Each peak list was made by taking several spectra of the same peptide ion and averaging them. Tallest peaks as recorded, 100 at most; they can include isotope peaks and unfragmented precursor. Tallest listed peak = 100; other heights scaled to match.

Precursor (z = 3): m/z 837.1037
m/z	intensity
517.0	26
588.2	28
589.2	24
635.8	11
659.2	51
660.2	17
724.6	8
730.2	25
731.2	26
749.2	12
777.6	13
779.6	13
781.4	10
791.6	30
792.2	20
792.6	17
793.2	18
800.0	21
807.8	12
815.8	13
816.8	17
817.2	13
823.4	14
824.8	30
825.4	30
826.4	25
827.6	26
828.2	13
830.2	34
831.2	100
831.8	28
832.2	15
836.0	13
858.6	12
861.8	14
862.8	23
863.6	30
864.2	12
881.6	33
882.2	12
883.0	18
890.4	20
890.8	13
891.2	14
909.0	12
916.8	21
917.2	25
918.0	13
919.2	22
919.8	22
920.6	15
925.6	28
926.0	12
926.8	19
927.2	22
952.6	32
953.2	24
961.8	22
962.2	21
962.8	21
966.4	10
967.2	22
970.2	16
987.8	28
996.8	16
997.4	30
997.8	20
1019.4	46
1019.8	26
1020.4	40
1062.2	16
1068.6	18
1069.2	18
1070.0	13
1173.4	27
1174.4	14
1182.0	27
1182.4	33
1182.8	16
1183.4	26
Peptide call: EDQVTVIAAGMTLHEALAAAEQLK
Match confidence: probable
Mods: none
Theoretical neutral mass: 2508.2894 Da
Cleavages seen: 10 of 23
Order not shown by the fragments: E1-Q3, T5-I7, G10-L17, E21-L23
Peaks accounted for: {"517.0": "y4", "588.2": "y5", "659.2": "y6", "660.2": "y6 iso1", "730.2": "y7", "827.6": "y16++", "831.2": "parent-H2O+++", "862.8": "y17++", "881.6": "b17-H2O++", "890.4": "b17++", "926.0": "b18++", "927.2": "b9", "952.6": "b19-H2O++", "966.4": "b10-H2O", "997.4": "b20++", "1019.4": "y20++", "1069.2": "y21++", "1182.4": "b23++"}

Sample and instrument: The sample originates from Danio rerio. The technique used to fragment the peptides was CID. Fragments were measured at unit resolution, so match them within 0.5 m/z.